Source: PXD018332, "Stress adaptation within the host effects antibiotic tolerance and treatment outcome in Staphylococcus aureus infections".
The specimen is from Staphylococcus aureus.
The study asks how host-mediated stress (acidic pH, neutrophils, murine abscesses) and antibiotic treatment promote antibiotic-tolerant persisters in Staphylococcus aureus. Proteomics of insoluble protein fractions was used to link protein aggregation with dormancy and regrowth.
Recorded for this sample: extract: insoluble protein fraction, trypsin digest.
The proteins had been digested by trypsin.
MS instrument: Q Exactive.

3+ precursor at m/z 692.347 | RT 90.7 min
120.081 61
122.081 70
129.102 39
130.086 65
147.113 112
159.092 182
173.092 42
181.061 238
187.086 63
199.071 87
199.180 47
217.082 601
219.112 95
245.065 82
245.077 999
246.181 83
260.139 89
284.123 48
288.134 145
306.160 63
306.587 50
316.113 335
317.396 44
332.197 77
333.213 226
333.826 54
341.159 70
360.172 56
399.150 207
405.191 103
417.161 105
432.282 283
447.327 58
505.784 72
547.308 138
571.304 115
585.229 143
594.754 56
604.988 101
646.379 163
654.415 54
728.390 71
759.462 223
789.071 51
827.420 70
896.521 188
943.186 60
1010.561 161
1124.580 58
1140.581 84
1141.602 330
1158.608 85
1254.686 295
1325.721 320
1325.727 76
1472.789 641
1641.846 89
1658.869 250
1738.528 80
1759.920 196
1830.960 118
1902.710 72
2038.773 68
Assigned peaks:
y1: 147.113
y2: 246.181
y3: 333.213
y4: 432.282
y5: 547.308
y6: 646.379
y7: 759.462
y8: 896.521
y9: 1010.561
y9++: 505.784
y10: 1141.602
y10++: 571.304
y11: 1254.686
y12: 1325.727
y13: 1472.789
y14: 1658.869
y15: 1759.920
y16: 1830.960
b2: 245.077
b3: 316.113
b4: 417.161
y1-H2O: 129.102
y1-NH3: 130.086
y10-NH3: 1124.580
y13-NH3++: 728.390
y14-NH3: 1641.846
b4-H2O: 399.150
b5-H2O: 585.229
a2: 217.082
int AT: 173.092
int FA: 219.112
int TW-CO: 260.139
int TW: 288.134
int FAL: 332.197
int WFA: 405.191
F immonium: 120.081
W immonium: 159.092
Putative peptide: DEATWFALMNHLVDVSVK
Assignment confidence: near certain, 99%
PTMs: none
Molecular formula: C94H143N23O28S
Calculated monoisotopic mass: 2074.0194 Da
Matched intensity: 77%
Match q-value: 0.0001
Organism: Staphylococcus aureus
Residues the ladder does not order: D1-E2